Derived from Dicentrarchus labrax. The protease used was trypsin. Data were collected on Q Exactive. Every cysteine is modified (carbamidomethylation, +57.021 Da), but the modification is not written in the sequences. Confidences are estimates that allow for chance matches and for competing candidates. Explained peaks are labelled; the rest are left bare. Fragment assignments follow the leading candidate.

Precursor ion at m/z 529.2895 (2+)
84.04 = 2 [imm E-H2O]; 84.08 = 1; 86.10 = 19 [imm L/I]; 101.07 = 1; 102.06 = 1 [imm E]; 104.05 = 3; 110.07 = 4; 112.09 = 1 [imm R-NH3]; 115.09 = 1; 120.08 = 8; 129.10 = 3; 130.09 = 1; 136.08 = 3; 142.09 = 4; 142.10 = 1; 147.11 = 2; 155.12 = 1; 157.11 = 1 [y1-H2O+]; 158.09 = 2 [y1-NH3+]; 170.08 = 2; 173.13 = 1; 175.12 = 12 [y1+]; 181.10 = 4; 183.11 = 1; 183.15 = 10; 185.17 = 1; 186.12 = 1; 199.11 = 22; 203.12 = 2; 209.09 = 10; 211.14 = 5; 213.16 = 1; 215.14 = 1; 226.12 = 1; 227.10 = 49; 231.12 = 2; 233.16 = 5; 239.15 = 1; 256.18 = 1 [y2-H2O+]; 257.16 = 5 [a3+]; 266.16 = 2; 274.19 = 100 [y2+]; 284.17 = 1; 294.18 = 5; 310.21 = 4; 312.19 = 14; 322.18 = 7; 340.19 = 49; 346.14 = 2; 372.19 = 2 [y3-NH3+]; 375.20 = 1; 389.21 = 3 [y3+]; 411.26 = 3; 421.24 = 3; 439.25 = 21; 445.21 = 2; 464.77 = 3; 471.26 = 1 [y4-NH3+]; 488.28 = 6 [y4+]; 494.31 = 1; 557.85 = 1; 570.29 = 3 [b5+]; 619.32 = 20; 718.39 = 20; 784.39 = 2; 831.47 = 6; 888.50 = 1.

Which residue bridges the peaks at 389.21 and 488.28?
Observed difference: 99.07. Matching residue: valine (V). Residue mass: 99.07.

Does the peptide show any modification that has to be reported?
No, nothing to report.

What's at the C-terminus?
R (arginine).

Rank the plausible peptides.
{"INGREVDVR": "95%"}

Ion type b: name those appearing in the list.
b5.